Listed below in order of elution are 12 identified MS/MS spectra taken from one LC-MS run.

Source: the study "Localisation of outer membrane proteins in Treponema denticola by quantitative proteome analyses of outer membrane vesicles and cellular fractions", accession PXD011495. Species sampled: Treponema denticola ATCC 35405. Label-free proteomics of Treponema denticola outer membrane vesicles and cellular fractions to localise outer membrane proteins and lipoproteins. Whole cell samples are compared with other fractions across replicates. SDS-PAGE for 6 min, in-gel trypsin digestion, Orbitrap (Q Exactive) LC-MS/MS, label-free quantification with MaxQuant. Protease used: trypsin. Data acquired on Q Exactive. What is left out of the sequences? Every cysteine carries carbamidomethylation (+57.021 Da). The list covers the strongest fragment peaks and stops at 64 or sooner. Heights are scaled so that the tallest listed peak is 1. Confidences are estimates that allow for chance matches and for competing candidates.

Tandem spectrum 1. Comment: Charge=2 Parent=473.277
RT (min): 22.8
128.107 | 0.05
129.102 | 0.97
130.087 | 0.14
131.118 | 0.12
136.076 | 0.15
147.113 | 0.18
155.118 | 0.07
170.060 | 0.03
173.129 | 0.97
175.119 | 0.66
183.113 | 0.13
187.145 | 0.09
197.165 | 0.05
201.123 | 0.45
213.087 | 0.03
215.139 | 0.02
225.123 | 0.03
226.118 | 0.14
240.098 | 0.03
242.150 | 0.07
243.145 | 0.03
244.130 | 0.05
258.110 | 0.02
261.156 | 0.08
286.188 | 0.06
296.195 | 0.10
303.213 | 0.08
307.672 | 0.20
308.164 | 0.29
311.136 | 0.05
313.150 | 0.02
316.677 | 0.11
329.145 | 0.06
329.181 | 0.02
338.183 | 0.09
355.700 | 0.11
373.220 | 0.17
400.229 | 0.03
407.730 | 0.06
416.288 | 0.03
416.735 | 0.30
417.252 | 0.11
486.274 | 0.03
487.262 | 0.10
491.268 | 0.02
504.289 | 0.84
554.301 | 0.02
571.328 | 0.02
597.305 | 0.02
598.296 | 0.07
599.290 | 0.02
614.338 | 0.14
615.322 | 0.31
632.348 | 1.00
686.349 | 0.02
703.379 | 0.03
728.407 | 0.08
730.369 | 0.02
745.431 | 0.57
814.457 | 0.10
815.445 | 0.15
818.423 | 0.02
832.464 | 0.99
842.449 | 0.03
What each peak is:
175.119  y1
303.213  y2
417.252  y3
504.289  y4
632.348  y5
316.677  y5²⁺
745.431  y6
373.220  y6²⁺
832.464  y7
416.735  y7²⁺
201.123  b2
286.188  y2-NH3
400.229  y3-NH3
486.274  y4-H2O
487.262  y4-NH3
614.338  y5-H2O
615.322  y5-NH3
307.672  y5-H2O²⁺
308.164  y5-NH3²⁺
728.407  y6-NH3
814.457  y7-H2O
407.730  y7-H2O²⁺
183.113  b2-H2O
296.195  b3-H2O
173.129  a2
242.150  internal-LQ
243.145  internal-NK
329.181  internal-SLQ
Best hit: ISLQSNKR, probability 99%
Calculated monoisotopic mass: 944.5403 Da | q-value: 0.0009 | Protein: Lipoprotein (TDE_0325, Q73QW8)

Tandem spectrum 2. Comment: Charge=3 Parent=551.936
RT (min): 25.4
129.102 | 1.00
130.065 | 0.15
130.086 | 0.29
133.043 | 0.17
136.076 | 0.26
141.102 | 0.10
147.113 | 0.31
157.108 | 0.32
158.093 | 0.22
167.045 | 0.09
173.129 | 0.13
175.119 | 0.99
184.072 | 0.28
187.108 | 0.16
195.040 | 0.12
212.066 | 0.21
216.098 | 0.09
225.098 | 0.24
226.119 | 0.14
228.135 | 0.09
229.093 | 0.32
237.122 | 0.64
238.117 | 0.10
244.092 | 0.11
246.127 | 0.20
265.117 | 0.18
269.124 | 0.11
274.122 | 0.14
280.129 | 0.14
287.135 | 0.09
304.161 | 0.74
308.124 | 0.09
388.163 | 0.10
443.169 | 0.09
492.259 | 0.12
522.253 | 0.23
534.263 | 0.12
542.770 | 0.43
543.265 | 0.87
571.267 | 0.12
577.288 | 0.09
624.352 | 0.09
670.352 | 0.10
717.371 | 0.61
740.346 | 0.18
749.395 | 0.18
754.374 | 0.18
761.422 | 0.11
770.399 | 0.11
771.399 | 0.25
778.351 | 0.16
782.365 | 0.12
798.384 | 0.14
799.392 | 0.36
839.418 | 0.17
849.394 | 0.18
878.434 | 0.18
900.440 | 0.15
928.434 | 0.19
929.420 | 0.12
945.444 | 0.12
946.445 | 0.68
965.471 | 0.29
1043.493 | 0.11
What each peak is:
147.113  y1
492.259  y4
717.371  y6
229.093  b2
129.102  y1-H2O
130.086  y1-NH3
238.117  y4-NH3²⁺
212.066  b2-NH3
782.365  b7-H2O
133.043  imm C(cam)
Best hit: NNICLNAHPQGCKK, probability 90%
Calculated monoisotopic mass: 1652.7875 Da | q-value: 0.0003 | Protein: Trans-2-enoyl-CoA reductase [NADH] (fabV, Q73Q47)

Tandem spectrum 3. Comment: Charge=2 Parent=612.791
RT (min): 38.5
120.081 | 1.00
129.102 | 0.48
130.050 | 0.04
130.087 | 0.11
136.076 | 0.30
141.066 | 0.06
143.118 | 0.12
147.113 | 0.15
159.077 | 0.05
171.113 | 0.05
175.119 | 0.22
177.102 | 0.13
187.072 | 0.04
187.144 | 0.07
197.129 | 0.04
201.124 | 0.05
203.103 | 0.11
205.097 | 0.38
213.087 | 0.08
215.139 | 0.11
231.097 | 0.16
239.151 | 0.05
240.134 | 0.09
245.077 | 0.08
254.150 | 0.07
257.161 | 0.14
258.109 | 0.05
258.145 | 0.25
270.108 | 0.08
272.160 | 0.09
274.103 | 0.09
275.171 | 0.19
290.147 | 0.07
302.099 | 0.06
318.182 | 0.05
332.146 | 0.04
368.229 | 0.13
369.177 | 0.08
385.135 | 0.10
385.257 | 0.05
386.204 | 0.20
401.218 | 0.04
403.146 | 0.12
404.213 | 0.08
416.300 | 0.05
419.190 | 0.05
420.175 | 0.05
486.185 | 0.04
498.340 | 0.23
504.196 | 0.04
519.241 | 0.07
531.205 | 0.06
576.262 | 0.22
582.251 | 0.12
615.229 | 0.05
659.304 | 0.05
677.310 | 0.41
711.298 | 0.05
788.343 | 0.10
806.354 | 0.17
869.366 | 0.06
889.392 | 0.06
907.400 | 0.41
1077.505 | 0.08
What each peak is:
147.113  y1
275.171  y2
404.213  y3
519.241  y4
576.262  y5
677.310  y6
806.354  y7
907.400  y8
1077.505  y10
205.097  b2
318.182  b3
129.102  y1-H2O
130.087  y1-NH3
257.161  y2-H2O
258.145  y2-NH3
386.204  y3-H2O
659.304  y6-H2O
788.343  y7-H2O
889.392  y8-H2O
401.218  b4-H2O
177.102  a2
141.066  internal-TG-H2O
143.118  internal-GI-CO
159.077  internal-TG
171.113  internal-GI
187.144  internal-IT-CO
197.129  internal-IT-H2O
203.103  internal-TE-CO
213.087  internal-TE-H2O
215.139  internal-IT
231.097  internal-TE
245.077  internal-DE
254.150  internal-GIT-H2O
258.109  internal-EQ
272.160  internal-GIT
274.103  internal-TGD
302.099  internal-GDE
332.146  internal-TET
403.146  internal-ETGD
120.081  imm F
Best hit: FGITETGDEQK, probability 99%
Calculated monoisotopic mass: 1223.5670 Da | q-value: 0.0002 | Protein: Lipoprotein, putative (TDE_1072, Q73NT0)

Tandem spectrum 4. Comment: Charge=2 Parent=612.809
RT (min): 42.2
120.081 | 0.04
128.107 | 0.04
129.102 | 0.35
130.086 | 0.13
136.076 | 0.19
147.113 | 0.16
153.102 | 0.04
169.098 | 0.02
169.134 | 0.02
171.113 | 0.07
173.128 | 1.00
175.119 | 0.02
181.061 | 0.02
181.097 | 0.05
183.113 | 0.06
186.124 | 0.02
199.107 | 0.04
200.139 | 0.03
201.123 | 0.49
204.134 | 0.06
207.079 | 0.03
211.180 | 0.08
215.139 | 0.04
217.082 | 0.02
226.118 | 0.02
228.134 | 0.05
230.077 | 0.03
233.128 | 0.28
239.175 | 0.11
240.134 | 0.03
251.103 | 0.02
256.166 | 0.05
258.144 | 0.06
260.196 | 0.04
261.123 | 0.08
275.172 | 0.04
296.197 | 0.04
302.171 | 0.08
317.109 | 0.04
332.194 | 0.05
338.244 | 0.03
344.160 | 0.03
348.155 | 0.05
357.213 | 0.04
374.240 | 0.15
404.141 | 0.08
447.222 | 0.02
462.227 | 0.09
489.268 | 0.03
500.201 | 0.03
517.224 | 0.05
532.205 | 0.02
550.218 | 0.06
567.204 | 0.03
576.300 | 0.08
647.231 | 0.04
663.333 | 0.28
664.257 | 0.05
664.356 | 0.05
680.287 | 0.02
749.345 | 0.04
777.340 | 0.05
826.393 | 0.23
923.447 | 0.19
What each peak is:
147.113  y1
260.196  y2
374.240  y3
489.268  y4
576.300  y5
663.333  y6
826.393  y7
923.447  y8
462.227  y8²⁺
201.123  b2
302.171  b3
129.102  y1-H2O
130.086  y1-NH3
357.213  y3-NH3
183.113  b2-H2O
173.128  a2
171.113  internal-TP-CO
181.097  internal-TP-H2O
199.107  internal-TP
200.139  internal-NI-CO
215.139  internal-LT
228.134  internal-NI
230.077  internal-DN
233.128  internal-PY-CO
251.103  internal-YS
261.123  internal-PY
317.109  internal-SDN
348.155  internal-PYS
404.141  internal-SSDN
550.218  internal-PYSSD
664.257  internal-PYSSDN
136.076  imm Y
Best hit: SLTPYSSDNIK, probability 99%
Calculated monoisotopic mass: 1223.6034 Da | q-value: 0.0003 | Protein: VWFA domain-containing protein (TDE_2296, Q73KC2)

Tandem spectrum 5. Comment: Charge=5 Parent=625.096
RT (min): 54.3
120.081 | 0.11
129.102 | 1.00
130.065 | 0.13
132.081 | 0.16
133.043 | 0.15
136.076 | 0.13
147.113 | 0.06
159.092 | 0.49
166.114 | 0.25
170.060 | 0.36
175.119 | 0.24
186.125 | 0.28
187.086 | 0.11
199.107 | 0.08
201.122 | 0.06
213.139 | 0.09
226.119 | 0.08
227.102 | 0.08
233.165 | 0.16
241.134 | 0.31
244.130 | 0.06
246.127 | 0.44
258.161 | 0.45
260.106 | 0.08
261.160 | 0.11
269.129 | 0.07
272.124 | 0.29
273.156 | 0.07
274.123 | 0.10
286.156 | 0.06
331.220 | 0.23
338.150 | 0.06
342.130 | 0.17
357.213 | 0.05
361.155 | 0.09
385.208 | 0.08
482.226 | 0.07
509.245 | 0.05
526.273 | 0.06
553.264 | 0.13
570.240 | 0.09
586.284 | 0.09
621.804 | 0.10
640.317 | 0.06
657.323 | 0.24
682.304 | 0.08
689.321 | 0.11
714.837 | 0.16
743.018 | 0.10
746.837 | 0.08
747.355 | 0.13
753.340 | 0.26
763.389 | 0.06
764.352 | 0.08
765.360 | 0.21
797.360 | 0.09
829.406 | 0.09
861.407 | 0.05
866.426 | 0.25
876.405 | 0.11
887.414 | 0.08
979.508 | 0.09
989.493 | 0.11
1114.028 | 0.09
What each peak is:
175.119  y1
331.220  y2
166.114  y2²⁺
509.245  y8²⁺
689.321  y12²⁺
746.837  y13²⁺
797.360  y14²⁺
861.407  y15²⁺
764.352  y20³⁺
286.156  b2
526.273  y4-NH3
640.317  y5-NH3
657.323  y12-CH4SO²⁺
714.837  y13-CH4SO²⁺
765.360  y14-CH4SO²⁺
829.406  y15-CH4SO²⁺
258.161  a2
273.156  internal-SGK
342.130  internal-PED
357.213  internal-LDK
361.155  internal-CLS
570.240  internal-PEDLD
133.043  imm C(cam)
159.092  imm W
Best hit: WVCLSGKPEDLDKTDAAAM(ox)SCINPDRR, probability 90%
Calculated monoisotopic mass: 3120.4427 Da | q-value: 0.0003 | Protein: Urocanate hydratase (hutU, Q73JG9)

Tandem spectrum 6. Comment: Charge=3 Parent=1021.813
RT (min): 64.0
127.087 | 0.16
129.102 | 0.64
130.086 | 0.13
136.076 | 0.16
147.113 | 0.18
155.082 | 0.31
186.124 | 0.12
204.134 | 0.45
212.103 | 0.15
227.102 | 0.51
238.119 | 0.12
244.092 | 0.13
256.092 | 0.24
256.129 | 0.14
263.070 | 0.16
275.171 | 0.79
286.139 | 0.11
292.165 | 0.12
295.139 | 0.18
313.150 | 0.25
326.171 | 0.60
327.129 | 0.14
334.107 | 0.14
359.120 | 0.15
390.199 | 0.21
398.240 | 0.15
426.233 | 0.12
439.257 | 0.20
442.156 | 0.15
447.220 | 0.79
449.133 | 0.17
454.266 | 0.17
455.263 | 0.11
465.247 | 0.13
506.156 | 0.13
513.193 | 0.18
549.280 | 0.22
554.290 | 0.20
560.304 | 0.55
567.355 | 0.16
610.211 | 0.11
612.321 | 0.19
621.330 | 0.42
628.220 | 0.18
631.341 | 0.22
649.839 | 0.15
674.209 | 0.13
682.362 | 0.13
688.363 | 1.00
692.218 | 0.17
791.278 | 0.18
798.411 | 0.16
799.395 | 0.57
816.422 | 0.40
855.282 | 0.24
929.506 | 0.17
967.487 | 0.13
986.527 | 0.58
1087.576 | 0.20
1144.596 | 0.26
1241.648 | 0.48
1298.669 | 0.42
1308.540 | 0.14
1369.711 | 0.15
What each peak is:
147.113  y1
204.134  y2
275.171  y3
390.199  y4
447.220  y5
560.304  y6
631.341  y7
688.363  y8
816.422  y9
929.506  y10
986.527  y11
1087.576  y12
1144.596  y13
1241.648  y14
621.330  y14²⁺
1298.669  y15
649.839  y15²⁺
1369.711  y16
244.092  b3
359.120  b4
506.156  b5
692.218  b7
855.282  b8
1308.540  b12
129.102  y1-H2O
130.086  y1-NH3
186.124  y2-H2O
798.411  y9-H2O
799.395  y9-NH3
612.321  y14-H2O²⁺
442.156  b5-CH4SO
513.193  b6-CH4SO
628.220  b7-CH4SO
674.209  b7-H2O
127.087  internal-GP-CO
155.082  internal-GP
212.103  internal-GPG
227.102  internal-PE
238.119  internal-PGT-H2O
256.129  internal-PGT
263.070  internal-DM(ox)
286.139  internal-IDG
292.165  internal-YK
313.150  internal-GPGT
326.171  internal-PEV
334.107  internal-DM(ox)A
426.233  internal-PGTGI
439.257  internal-PEVI
449.133  internal-GEDM(ox)
454.266  internal-KPEV
554.290  internal-PGTGIQ
136.076  imm Y
Best hit: GGEDM(ox)ADYKPEVIDGTAGPGTGIQGALGDAGK, probability 99%
Calculated monoisotopic mass: 3062.4139 Da | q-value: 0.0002 | Protein: Glycine reductase complex selenoprotein GrdB2 (grdB-2, Q73KU8)

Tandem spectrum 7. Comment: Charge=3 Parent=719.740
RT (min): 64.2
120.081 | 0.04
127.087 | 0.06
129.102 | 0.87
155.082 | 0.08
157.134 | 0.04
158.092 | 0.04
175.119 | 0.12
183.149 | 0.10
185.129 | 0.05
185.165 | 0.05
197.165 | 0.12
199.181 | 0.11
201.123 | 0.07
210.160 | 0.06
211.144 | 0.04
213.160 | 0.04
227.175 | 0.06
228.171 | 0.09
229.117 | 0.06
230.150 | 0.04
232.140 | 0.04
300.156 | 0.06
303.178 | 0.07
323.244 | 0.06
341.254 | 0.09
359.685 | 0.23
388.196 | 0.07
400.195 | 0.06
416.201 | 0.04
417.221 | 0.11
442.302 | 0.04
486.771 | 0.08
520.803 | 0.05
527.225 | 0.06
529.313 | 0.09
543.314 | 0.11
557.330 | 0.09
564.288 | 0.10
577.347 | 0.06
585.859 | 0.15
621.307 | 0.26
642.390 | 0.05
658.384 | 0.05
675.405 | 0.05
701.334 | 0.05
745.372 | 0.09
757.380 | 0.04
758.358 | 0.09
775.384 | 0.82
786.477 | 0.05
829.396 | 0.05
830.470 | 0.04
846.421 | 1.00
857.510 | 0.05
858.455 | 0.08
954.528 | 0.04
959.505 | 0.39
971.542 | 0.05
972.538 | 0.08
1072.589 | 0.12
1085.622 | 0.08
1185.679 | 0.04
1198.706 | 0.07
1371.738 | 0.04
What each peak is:
175.119  y1
232.140  y2
303.178  y3
417.221  y4
564.288  y5
621.307  y6
359.685  y7²⁺
775.384  y8
388.196  y8²⁺
846.421  y9
959.505  y10
1072.589  y11
1185.679  y12
1371.738  y14
858.455  y17²⁺
228.171  b2
341.254  b3
442.302  b4
557.330  b5
786.477  b7
857.510  b8
972.538  b9
486.771  b9²⁺
1085.622  b10
543.314  b10²⁺
1198.706  b11
158.092  y1-NH3
400.195  y4-NH3
701.334  y7-NH3
758.358  y8-NH3
829.396  y9-NH3
210.160  b2-H2O
211.144  b2-NH3
323.244  b3-H2O
954.528  b9-H2O
127.087  internal-GP-CO
155.082  internal-GP
157.134  internal-IA-CO
185.129  internal-IA
185.165  internal-VL-CO
199.181  internal-LL-CO
201.123  internal-DL-CO
213.160  internal-VL
227.175  internal-LL
229.117  internal-DL
230.150  internal-TK
300.156  internal-ADL
120.081  imm F
Best hit: KVLTDTKADLLIAGPGFNAGR, probability 99%
Calculated monoisotopic mass: 2156.1954 Da | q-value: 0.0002 | Protein: Glycine reductase complex selenoprotein GrdB2 (grdB-2, Q73KU8)

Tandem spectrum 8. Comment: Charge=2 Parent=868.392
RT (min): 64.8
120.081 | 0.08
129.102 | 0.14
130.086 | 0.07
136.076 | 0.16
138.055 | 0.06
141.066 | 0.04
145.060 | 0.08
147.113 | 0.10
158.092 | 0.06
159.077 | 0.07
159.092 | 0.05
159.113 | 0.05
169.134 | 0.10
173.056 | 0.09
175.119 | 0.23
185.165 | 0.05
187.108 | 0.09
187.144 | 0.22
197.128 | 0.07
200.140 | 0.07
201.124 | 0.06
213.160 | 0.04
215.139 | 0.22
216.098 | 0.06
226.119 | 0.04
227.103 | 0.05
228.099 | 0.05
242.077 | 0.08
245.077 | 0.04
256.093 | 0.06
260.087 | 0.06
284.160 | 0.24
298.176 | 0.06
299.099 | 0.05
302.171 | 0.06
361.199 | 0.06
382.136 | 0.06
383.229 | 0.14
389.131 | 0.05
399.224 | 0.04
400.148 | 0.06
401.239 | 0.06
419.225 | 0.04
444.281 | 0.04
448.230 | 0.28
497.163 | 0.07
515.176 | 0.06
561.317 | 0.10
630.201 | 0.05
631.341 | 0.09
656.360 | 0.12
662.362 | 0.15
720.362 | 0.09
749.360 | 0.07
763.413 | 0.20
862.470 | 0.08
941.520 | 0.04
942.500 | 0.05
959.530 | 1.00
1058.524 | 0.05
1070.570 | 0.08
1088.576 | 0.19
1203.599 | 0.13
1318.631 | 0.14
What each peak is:
175.119  y1
361.199  y2
448.230  y3
561.317  y4
662.362  y5
763.413  y6
862.470  y7
959.530  y8
1088.576  y9
1203.599  y10
1318.631  y11
173.056  b2
260.087  b3
158.092  y1-NH3
941.520  y8-H2O
942.500  y8-NH3
1070.570  y9-H2O
242.077  b3-H2O
299.099  b4-H2O
400.148  b5-H2O
515.176  b6-H2O
630.201  b7-H2O
145.060  a2
141.066  internal-GT-H2O
159.077  internal-GT
169.134  internal-PV-CO
187.144  internal-TI-CO
197.128  internal-PV
201.124  internal-VT
215.139  internal-TI
227.103  internal-EP
245.077  internal-DE
284.160  internal-VTT-H2O
298.176  internal-PVT
302.171  internal-VTT
389.131  internal-GTDD
399.224  internal-PVTT
159.092  imm W
Best hit: DGSGTDDEPVTTISWR, probability 99%
Calculated monoisotopic mass: 1734.7697 Da | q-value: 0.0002 | Protein: Sulfatase-modifying factor enzyme-like domain-containing protein (TDE_0945, Q73P54)

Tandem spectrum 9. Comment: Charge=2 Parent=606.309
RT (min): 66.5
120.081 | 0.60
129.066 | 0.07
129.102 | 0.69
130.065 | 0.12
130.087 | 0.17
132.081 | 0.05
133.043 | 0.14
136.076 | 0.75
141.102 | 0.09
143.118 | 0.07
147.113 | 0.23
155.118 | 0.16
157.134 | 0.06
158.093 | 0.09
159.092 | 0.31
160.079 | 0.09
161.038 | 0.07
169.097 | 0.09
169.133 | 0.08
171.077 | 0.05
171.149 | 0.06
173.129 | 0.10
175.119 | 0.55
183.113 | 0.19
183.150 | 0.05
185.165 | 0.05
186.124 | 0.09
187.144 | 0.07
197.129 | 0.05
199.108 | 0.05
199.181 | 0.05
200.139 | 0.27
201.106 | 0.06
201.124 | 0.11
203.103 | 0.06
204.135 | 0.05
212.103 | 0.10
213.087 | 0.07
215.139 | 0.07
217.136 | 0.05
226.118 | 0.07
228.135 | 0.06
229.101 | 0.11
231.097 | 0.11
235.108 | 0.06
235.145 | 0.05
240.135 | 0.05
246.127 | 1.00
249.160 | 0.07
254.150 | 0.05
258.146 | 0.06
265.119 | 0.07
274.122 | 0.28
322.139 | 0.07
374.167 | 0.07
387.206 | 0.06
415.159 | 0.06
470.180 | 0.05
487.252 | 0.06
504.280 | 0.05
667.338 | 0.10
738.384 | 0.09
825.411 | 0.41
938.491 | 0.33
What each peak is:
175.119  y1
504.280  y4
667.338  y5
738.384  y6
825.411  y7
938.491  y8
274.122  b2
387.206  b3
158.093  y1-NH3
374.167  y3-NH3
487.252  y4-NH3
133.043  a1
246.127  a2
173.129  internal-IS-CO
183.113  internal-IS-H2O
187.144  internal-LT-CO
197.129  internal-LT-H2O
201.124  internal-IS
215.139  internal-LT
235.108  internal-AY
322.139  internal-SAY
136.076  imm Y
Best hit: CLISAYLTDR, probability 99%
Calculated monoisotopic mass: 1210.6016 Da | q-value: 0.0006 | Protein: Peptidase, U32 family (TDE_2262, Q73KF6)

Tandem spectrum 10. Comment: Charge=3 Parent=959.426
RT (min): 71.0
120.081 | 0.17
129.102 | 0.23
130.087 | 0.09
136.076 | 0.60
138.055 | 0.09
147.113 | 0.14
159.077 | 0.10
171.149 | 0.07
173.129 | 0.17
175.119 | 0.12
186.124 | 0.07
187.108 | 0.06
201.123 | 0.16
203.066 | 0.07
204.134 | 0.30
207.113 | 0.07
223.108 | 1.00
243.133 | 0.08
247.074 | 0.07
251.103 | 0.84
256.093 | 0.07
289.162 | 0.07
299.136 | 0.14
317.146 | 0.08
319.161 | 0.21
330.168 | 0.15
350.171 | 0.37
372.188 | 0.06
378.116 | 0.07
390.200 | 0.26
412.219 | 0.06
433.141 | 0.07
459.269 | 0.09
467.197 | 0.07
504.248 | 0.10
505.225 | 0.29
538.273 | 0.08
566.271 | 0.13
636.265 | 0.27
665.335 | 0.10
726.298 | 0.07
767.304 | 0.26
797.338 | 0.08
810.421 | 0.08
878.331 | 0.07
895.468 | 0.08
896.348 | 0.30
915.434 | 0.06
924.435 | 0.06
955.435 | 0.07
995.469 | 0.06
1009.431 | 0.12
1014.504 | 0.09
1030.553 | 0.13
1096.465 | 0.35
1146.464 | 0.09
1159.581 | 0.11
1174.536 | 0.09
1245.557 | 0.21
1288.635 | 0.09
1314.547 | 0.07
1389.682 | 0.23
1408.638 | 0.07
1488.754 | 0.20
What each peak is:
147.113  y1
204.134  y2
319.161  y3
390.200  y4
505.225  y5
636.265  y6
767.304  y7
896.348  y8
1009.431  y9
1096.465  y10
251.103  b2
350.171  b3
915.434  b8
1014.504  b9
1174.536  b10
1245.557  b11
1408.638  b12
129.102  y1-H2O
130.087  y1-NH3
186.124  y2-H2O
187.108  y2-NH3
372.188  y4-H2O
878.331  y8-H2O
726.298  y14-NH3²⁺
223.108  a2
173.129  internal-VT-CO
201.123  internal-VT
203.066  internal-DS
243.133  internal-IE
247.074  internal-MD
330.168  internal-SIE
378.116  internal-MMD
433.141  internal-MDAD
467.197  internal-TNNH
136.076  imm Y
Best hit: SYVVTNNHVCAYADSVSIEMMDADGK, probability 99%
Calculated monoisotopic mass: 2875.2463 Da | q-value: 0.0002 | Protein: Conserved domain protein (TDE_0752, Q73PP5)
Another precursor seems to contribute: SASAIVTEEGCQLLAVNR (2+, m/z 959.49): b2 159.077, y1 175.119, y2 289.162, b4 317.146, y4 459.269, y9 1030.553, y10 1159.581, y11 1288.635, y12 1389.682, y13 1488.754

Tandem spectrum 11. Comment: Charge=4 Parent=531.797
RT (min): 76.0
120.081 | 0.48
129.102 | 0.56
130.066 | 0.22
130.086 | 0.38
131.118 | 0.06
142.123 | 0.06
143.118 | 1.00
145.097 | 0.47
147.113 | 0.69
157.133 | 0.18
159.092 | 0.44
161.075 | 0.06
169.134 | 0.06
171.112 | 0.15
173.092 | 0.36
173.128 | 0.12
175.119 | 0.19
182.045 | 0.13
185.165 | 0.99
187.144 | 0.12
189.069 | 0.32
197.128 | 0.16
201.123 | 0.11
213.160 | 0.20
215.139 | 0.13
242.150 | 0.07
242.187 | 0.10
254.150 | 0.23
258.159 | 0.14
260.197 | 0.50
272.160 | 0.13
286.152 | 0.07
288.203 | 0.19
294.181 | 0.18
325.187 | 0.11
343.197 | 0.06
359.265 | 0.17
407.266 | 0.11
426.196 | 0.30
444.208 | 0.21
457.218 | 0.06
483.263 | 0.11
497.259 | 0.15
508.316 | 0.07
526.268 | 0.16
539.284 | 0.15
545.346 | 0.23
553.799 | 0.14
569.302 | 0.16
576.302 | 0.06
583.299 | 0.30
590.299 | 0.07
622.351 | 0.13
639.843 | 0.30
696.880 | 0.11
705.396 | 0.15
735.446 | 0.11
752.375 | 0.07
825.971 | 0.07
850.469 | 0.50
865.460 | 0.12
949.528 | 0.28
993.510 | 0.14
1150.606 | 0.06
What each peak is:
147.113  y1
260.197  y2
359.265  y3
545.346  y4
705.396  y11²⁺
825.971  y13²⁺
189.069  b2
129.102  y1-H2O
130.086  y1-NH3
242.187  y2-H2O
696.880  y11-NH3²⁺
161.075  a2
254.150  internal-GIT-H2O
272.160  internal-GIT
325.187  internal-LQT-H2O
343.197  internal-LQT
159.092  imm W
Best hit: MGITALQTLDREHIWVLK, probability 90%
Calculated monoisotopic mass: 2123.1561 Da | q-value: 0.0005 | Protein: Transcription elongation factor GreA (greA, Q73J81)

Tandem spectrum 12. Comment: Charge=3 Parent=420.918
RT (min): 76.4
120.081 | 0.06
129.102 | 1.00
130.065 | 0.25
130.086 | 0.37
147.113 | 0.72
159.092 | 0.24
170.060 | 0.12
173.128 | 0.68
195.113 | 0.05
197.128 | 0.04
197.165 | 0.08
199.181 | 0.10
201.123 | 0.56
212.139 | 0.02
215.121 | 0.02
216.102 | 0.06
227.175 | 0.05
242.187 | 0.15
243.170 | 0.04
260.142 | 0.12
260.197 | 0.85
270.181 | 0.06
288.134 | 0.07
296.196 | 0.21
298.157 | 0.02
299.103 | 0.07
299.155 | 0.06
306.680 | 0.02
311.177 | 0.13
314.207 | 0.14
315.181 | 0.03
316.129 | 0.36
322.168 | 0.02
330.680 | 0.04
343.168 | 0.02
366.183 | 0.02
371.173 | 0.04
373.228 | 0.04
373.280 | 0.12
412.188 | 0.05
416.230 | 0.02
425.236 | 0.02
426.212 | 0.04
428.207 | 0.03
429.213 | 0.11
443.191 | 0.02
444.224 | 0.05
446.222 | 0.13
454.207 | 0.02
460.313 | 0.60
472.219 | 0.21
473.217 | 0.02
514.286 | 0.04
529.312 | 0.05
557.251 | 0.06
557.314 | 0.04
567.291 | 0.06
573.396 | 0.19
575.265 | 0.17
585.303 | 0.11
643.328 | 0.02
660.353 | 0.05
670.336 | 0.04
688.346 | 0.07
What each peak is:
147.113  y1
260.197  y2
373.280  y3
460.313  y4
573.396  y5
260.142  b2
446.222  b3
575.265  b4
288.134  b4²⁺
688.346  b5
129.102  y1-H2O
130.086  y1-NH3
242.187  y2-H2O
243.170  y2-NH3
428.207  b3-H2O
557.251  b4-H2O
670.336  b5-H2O
660.353  a5
173.128  internal-IS-CO
199.181  internal-II-CO
201.123  internal-IS
227.175  internal-II
296.196  internal-IIS-H2O
314.207  internal-IIS
315.181  internal-KW
316.129  internal-WE
426.212  internal-KWE-H2O
429.213  internal-WEI
444.224  internal-KWE
159.092  imm W
Best hit: MKWEIISILK, probability 99%
Calculated monoisotopic mass: 1259.7312 Da | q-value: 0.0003 | Protein: Small ribosomal subunit protein uS8 (rpsH, Q73PL8)